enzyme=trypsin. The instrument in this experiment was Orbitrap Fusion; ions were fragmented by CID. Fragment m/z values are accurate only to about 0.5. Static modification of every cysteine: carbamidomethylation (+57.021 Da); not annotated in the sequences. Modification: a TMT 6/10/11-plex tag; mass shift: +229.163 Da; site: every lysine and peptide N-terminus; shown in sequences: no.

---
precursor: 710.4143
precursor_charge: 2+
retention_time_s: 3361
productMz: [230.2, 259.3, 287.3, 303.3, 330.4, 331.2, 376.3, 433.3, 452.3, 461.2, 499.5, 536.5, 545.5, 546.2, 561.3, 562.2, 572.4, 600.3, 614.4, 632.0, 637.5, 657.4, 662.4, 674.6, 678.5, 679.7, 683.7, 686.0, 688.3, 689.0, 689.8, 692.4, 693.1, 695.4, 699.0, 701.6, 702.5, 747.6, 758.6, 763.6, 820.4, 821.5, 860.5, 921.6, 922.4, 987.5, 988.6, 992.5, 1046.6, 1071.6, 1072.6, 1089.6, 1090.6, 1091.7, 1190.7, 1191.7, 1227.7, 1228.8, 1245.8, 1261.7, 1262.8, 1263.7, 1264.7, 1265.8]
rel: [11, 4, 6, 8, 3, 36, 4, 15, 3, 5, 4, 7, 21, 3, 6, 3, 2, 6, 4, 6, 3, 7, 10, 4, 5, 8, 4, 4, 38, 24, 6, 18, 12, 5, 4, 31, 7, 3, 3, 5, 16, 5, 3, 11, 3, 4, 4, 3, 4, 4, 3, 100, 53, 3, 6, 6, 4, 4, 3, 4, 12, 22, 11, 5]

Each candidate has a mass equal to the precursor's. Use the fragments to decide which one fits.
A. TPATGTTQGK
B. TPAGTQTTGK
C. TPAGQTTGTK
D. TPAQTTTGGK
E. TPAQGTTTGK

A - TPATGTTQGK. The number of matched b and y ions is 17 for A, 12 for B, 8 for C, 11 for D and 10 for E.

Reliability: 99%
Ion assignments:
376.3  y1 +K
433.3  y2 +G
561.3  y3 +Q
662.4  y4 +T
763.6  y5 +T
820.4  y6 +G
921.6  y7 +T
992.5  y8 +A
1089.6  y9 +P
545.5  y9(2+)
331.2  b1 +T
600.3  b4 +PAT
657.4  b5 +G
987.5  b8 +TTQ
1071.6  y9-18
303.3  a1
572.4  a4
701.6  prec-18(2+)
562.2  y3+i
821.5  y6+i
922.4  y7+i
1090.6  y9+i